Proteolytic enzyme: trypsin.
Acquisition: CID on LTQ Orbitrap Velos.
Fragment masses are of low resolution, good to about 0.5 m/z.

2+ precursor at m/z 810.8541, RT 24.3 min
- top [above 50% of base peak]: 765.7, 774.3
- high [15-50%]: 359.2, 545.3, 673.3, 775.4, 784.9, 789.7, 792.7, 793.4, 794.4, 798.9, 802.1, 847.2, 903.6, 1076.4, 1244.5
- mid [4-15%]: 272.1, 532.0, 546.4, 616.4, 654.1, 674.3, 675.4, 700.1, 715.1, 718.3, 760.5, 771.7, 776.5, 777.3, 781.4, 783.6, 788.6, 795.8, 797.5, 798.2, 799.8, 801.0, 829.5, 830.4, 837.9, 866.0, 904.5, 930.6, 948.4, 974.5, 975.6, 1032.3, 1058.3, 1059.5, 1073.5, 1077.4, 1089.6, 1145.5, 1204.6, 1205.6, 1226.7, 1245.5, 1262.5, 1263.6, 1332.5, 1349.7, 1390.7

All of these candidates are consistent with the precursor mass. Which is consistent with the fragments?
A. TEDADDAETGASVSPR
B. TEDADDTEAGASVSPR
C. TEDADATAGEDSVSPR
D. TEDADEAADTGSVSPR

A, namely TEDADDAETGASVSPR.

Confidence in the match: 0.99
Identified fragments:
ion	m/z
y2	272.1
y3	359.2
y5	545.3
y6	616.4
y7	673.3
y8	774.3
y9	903.6
y10	974.5
y11	1089.6
y12	1204.6
y14	1390.7
y15^2	760.5
b7	718.3
b8	847.2
b9	948.4
b11	1076.4
b13	1262.5
b14	1349.7
b7-H2O	700.1
b11-H2O	1058.3
b12-H2O	1145.5
b13-H2O	1244.5
b14-NH3	1332.5
precursor-H2O^2	802.1
y5 13C	546.4
y8 13C	775.4
y9 13C	904.5
y10 13C	975.6
b11-H2O 13C	1059.5
b11 13C	1077.4
y12 13C	1205.6
b13-H2O 13C	1245.5
b13 13C	1263.6